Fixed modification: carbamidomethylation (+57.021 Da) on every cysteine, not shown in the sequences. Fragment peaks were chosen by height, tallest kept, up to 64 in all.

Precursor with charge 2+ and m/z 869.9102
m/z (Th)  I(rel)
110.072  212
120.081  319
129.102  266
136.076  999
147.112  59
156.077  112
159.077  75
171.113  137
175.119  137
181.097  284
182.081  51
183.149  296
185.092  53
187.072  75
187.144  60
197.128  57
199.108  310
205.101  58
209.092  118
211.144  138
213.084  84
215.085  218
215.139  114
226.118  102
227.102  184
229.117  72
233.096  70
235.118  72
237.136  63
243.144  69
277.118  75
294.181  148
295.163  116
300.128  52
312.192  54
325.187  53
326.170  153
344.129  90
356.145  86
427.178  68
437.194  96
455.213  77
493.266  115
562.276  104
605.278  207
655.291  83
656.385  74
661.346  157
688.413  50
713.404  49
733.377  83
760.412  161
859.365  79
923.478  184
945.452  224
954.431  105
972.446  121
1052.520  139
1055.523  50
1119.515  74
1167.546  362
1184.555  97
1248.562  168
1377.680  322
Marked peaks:
y1 +R	175.119
y4 +QQM	562.276
y5 +V	661.346
y6 +V	760.412
y7 +Y	923.478
y8 +E	1052.520
y9 +D	1167.546
y11 +PI	1377.680
b2 +MT	233.096
b2-H2O	215.085
b3-H2O	344.129
a2	205.101
internal-PID	326.170
internal-EPID	455.213
immonium Y	136.076
Call: MTEPIDEYVVQQMR (99%)
Elemental formula: C74H119N19O25S2
Monoisotopic mass: 1737.8066 Da
Intensity explained: 36%
Backbone bonds with an ion: 9 of 13
Stretches of unproven order: M1-T2, P4-I5, Q11-M13

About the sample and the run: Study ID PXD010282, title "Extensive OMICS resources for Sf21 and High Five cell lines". The study's record names Spodoptera frugiperda and Trichoplusia ni. Conditions of this sample: strain: Sf21; material: cells; extract: tryptic peptides, high pH reversed-phase prefractionated; method: MaxQuant Andromeda peak list, HCD FTMS. Proteolysis: trypsin. Fragment m/z values are singly charged equivalents where a charge could be assigned, and as recorded otherwise.